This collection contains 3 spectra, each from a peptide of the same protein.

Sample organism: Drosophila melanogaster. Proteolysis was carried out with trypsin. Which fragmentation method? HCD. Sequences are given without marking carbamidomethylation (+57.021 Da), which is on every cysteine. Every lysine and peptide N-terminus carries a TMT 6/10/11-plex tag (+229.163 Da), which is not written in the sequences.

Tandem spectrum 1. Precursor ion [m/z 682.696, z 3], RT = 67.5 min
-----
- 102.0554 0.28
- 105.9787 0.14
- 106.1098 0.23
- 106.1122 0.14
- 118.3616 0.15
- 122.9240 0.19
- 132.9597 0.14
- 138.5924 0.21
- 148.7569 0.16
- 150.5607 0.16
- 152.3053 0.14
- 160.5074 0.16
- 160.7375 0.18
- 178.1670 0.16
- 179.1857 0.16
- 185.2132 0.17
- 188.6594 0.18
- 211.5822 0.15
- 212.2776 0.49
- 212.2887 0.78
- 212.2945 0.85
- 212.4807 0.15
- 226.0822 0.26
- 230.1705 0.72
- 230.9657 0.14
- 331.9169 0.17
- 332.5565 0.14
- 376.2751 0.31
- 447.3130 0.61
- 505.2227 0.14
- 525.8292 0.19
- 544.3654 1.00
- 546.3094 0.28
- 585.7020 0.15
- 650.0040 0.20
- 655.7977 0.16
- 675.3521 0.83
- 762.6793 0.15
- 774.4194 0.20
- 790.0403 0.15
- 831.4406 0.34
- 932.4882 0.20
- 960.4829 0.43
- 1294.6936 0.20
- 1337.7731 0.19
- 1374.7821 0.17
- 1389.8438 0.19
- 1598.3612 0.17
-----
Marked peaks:
- 376.28: y1+ +K
- 447.31: y2+ +A
- 544.37: y3+ +P
- 546.31: b3+ +TSQ
- 675.35: b4+ +E
- 774.42: b5+ +V
- 831.44: b6+ +G
- 960.48: b7+ +E
- 932.49: a7+
- 102.06: Imm-E
- 230.17: intact tag
Hits: {"TSQEVGEALENDPAK": "very high, 99%"}

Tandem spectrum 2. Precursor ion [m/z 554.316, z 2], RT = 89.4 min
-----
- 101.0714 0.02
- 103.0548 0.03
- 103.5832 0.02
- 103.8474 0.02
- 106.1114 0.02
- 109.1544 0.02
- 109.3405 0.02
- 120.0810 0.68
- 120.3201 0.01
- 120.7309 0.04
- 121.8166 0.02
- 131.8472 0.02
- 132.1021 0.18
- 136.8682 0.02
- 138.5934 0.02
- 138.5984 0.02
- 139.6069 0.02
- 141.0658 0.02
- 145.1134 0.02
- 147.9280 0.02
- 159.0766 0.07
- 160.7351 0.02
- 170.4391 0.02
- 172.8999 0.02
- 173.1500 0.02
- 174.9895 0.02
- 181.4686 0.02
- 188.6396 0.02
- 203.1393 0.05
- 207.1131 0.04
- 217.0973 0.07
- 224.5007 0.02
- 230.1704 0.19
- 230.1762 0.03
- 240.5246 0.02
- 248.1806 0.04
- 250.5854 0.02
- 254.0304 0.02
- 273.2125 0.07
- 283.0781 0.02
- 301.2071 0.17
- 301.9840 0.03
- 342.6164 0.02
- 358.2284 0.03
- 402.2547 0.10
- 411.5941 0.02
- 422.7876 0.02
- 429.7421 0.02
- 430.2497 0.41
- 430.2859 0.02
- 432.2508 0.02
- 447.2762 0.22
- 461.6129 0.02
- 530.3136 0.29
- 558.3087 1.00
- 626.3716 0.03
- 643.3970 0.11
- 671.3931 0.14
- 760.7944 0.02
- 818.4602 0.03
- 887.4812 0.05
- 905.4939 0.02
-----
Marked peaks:
- 132.10: y1+ +L
- 203.14: y2+ +A
- 301.21: b1+ +A
- 430.25: b2+ +E
- 558.31: b3+ +Q
- 671.39: b4+ +I
- 818.46: b5+ +F
- 905.49: b6+ +S
- 887.48: b6-H2O+
- 273.21: a1+
- 402.25: a2+
- 530.31: a3+
- 643.40: a4+
- 141.07: int. SA-H2O
- 159.08: int. SA
- 101.07: Imm-Q
- 120.08: Imm-F
- 230.17: intact tag
Hits: {"AEQIFSAL": "very high, 99%"}

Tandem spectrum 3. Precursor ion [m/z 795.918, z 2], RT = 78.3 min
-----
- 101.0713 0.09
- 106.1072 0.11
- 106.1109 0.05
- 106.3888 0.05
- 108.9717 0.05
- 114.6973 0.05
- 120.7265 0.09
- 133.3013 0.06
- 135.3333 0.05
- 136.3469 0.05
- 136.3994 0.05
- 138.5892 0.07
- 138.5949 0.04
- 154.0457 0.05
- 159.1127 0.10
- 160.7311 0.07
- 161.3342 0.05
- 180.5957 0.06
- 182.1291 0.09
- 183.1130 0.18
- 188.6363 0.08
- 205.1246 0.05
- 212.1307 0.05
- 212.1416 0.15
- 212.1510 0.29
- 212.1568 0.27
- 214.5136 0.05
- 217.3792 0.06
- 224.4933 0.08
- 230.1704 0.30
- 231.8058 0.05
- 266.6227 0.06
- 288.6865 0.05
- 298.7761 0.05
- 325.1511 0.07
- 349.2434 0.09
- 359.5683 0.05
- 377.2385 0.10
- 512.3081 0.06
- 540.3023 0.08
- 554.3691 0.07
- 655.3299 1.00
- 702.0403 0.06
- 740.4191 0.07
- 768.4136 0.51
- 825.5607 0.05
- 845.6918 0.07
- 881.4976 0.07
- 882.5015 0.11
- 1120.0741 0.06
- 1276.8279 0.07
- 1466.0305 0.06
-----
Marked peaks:
- 377.24: b1+ +F
- 540.30: b2+ +Y
- 655.33: b3+ +D
- 768.41: b4+ +L
- 881.50: b5+ +I
- 349.24: a1+
- 512.31: a2+
- 740.42: a4+
- 101.07: Imm-Q
- 230.17: intact tag
Hits: {"FYDLIQVDSVY": "high, 95%"}

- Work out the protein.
  Replication protein A 70 kDa DNA-binding subunit (RPA1, Q24492).

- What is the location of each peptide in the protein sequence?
  FYDLIQVDSVY (227-237), TSQEVGEALENDPAK (526-540), AEQIFSAL (541-548).

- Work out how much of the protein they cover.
  Of the 603 residues in the protein, the peptides cover 34, or 6%.